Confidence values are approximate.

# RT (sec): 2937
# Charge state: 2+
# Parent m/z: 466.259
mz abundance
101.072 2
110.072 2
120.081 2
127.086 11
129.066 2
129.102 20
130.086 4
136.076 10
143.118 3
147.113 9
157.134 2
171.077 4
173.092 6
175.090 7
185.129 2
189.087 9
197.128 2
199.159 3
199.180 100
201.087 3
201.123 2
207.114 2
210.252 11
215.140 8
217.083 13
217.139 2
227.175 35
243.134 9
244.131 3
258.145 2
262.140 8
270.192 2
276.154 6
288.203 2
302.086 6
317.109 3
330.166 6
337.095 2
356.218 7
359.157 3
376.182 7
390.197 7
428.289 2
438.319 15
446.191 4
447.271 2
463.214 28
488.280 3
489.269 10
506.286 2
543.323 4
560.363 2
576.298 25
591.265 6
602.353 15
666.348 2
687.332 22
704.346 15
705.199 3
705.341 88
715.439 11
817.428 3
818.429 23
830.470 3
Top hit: LLEISNDK
Est. probability: 0.99
Monoisotopic mass: 930.5022 Da
Bond coverage: 7 of 7
Order taken from the database: none
Explained peaks:
129.10	y1-H2O
130.09	y1-NH3
147.11	y1
199.18	a2
201.12	internal IS
215.14	internal LE-CO
227.18	b2
243.13	internal LE
244.13	y2-H2O
262.14	y2
317.11	internal SND
330.17	internal EIS
356.22	b3
359.16	y3-NH3
376.18	y3
446.19	y4-NH3
463.21	y4
576.30	y5
687.33	y6-H2O
705.34	y6
818.43	y7

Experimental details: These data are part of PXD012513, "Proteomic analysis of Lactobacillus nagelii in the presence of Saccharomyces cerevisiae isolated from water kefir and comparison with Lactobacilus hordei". Experimental condition: organism: Liquorilactobacillus hordei; strain: TMW 1.1822; material: whole culture cells; treatment: none (single culture); time: 10 hour; medium: water kefir medium. The protein sample was treated with trypsin for digestion. MS/MS on Q Exactive HF, fragmentation by HCD.